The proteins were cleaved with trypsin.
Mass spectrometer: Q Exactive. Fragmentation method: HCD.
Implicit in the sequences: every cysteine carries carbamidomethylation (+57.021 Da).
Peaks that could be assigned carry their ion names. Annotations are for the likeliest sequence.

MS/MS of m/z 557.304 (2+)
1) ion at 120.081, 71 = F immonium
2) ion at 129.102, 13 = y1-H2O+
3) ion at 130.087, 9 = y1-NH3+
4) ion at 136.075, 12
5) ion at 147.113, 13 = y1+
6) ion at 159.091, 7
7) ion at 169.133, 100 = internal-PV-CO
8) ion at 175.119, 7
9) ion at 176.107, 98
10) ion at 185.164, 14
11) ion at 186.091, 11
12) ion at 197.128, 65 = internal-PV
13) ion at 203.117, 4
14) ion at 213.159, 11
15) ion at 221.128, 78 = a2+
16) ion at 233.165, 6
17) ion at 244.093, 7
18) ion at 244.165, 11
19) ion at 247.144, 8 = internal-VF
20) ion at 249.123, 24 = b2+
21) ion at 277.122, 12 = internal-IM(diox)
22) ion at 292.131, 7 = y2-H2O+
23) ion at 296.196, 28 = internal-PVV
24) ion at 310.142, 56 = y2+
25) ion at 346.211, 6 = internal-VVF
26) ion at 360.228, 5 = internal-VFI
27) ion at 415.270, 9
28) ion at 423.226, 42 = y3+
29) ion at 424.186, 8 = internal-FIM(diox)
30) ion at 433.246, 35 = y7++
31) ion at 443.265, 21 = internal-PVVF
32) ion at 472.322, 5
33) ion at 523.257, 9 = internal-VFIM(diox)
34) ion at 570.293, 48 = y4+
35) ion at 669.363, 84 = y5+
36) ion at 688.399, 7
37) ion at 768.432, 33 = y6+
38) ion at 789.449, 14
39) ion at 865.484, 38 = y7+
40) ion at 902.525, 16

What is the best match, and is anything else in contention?
FTPVVFIM(diox)K [highly likely]

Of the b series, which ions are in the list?
b2.

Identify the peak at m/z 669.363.
Ion y5+ is the peak at m/z 669.363: the last 5 residues (VFIMK), charge 1+.

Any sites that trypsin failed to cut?
No.